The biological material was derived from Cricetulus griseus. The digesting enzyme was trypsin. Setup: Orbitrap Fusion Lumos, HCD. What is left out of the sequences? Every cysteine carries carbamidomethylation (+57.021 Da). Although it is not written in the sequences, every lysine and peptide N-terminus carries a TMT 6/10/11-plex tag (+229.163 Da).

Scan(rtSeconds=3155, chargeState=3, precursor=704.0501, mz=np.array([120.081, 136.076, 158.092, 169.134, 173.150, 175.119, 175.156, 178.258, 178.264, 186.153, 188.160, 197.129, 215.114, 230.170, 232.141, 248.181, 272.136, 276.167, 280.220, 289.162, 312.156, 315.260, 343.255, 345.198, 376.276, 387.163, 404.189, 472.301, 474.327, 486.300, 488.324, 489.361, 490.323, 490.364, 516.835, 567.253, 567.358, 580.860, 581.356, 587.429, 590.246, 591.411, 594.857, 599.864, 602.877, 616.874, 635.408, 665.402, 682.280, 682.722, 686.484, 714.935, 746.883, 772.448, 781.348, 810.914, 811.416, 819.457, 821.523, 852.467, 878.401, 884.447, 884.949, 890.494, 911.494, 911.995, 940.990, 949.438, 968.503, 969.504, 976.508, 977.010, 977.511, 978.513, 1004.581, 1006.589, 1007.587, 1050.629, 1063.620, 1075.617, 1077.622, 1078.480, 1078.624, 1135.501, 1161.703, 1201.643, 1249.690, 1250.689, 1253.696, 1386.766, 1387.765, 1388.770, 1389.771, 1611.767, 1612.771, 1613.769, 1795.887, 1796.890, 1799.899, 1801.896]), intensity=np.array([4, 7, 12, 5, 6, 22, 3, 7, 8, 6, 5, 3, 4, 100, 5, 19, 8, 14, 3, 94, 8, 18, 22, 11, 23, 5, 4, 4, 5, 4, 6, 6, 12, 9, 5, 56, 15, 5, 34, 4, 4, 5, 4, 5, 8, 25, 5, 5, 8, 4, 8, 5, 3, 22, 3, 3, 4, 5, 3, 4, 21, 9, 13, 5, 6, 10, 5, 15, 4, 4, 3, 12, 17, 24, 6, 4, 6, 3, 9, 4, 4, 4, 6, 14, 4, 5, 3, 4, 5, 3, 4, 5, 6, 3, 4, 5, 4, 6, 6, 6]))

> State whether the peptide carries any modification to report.
None.

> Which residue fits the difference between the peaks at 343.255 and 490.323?
The peaks are 147.068 apart, matching phenylalanine (F) with residue mass 147.068.

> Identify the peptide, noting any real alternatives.
IFQKGEAPVDYDGGR [high, 99%]

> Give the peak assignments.
175.12 is y1; 232.14 is y2; 289.16 is y3; 404.19 is y4; 567.25 is y5; 682.28 is y6; 781.35 is y7; 878.40 is y8; 949.44 is y9; 1078.48 is y10; 1135.50 is y11; 746.88 is y12++; 810.91 is y13++; 884.45 is y14++; 343.26 is b1; 490.32 is b2; 488.32 is b4++; 516.84 is b5++; 1161.70 is b6; 581.36 is b6++; 616.87 is b7++; 665.40 is b8++; 714.94 is b9++; 772.45 is b10++; 911.49 is b12++; 158.09 is y1-NH3; 215.11 is y2-NH3; 272.14 is y3-NH3; 387.16 is y4-NH3; 315.26 is a1; 169.13 is internal PV-CO; 197.13 is internal PV; 312.16 is internal PVD; 590.25 is internal PVDYD; 120.08 is immonium F; 136.08 is immonium Y; 230.17 is whole tag; 811.42 is y13++ 13C; 884.95 is y14++ 13C; 912.00 is b12++ 13C

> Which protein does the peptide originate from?
Protein disulfide-isomerase A6 (Pdia6, A0A8C2MCQ6), residues 247 to 261 (not unique: other genes encoding it, 1).

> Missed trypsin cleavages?
The chain stayed uncut after K4, which makes 1.

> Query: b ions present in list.
b1, b2, b4, b5, b6, b7, b8, b9, b10 and b12.